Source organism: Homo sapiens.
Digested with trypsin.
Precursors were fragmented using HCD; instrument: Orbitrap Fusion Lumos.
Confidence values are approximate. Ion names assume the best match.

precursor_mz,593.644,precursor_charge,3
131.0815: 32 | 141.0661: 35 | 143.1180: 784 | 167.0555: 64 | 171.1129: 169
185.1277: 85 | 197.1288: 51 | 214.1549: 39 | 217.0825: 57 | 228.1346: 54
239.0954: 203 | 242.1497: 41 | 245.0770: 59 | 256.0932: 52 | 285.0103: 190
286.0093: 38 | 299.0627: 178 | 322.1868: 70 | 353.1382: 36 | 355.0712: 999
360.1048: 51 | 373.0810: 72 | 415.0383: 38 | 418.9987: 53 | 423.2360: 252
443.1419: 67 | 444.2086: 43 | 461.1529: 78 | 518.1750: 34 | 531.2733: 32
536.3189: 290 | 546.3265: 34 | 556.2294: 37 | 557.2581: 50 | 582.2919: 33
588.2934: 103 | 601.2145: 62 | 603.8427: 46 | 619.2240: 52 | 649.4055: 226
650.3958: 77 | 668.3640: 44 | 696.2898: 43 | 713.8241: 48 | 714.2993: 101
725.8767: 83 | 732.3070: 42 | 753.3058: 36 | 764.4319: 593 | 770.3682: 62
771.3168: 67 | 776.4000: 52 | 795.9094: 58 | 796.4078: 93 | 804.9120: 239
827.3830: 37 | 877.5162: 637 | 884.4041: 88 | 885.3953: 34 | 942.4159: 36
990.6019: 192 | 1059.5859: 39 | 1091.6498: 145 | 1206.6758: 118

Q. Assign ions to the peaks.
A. a2 143.12; y7 877.52; y6 764.43; y4 536.32; y3 423.24; y14^2 804.91; y5 649.41; y8 990.60; b2 171.11; y9 1091.65; y10 1206.68; y14-18^2 M+1 796.41; b9-18 884.40; y1 185.13; y12^2 725.88; int TDED 461.15; y2 322.19; b8-18 771.32; int DE 245.08; y14-18^2 795.91; int TD 217.08; b3 228.13; y13^2 776.40; int DED 360.10; y10^2 603.84; y11^2 668.36; b5 444.21; y9^2 546.33

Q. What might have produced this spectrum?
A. GLGTDEDTIIDIITHR[Label:13C(6)15N(4)], 0.99

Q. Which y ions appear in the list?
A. y1, y2, y3, y4, y5, y6, y7, y8, y9, y10, y11, y12, y13 and y14.

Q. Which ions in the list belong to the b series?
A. b2, b3 and b5.